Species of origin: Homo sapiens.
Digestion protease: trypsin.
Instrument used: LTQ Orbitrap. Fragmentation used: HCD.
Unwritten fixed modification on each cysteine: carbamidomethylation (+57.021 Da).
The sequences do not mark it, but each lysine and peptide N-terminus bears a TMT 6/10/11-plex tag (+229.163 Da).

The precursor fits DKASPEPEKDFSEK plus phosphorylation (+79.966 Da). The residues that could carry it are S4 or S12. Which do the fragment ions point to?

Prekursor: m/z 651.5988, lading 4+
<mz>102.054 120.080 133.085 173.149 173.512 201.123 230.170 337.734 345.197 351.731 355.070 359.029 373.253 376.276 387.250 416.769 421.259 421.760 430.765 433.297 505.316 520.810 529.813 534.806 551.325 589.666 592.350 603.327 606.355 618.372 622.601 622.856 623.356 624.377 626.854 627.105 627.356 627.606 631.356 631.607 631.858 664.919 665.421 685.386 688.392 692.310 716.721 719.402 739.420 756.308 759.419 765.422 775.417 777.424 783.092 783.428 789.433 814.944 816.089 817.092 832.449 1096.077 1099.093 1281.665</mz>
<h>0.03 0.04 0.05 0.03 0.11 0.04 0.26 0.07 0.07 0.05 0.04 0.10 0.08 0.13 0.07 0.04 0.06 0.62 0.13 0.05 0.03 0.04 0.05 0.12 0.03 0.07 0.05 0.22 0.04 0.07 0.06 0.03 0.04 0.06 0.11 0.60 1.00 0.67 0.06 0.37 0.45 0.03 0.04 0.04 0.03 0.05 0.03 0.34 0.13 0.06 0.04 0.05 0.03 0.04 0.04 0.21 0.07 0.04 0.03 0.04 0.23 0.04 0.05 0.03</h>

S4 bears the modification, and the peptide is DKAS(+79.97)PEPEKDFSEK. Take y8^2+ at 719.402, y4 at 739.420 and y10^2+ at 832.449: this evidence fits S4 and not S12.

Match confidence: confident
Explained peaks:
376.28 y1
505.32 y2
592.35 y3
739.42 y4
606.36 y6^2+
719.40 y8^2+
832.45 y10^2+
345.20 b1
351.73 b2^2+
387.25 b3^2+
775.42 y9-NH3^2+
421.76 b4-H3PO4^2+
534.81 b6-H3PO4^2+
627.11 prec-H3PO4^4+
102.05 E immonium
120.08 F immonium
230.17 whole tag
627.36 prec-H3PO4^4+ isotope
627.61 prec-H3PO4^4+ 2nd isotope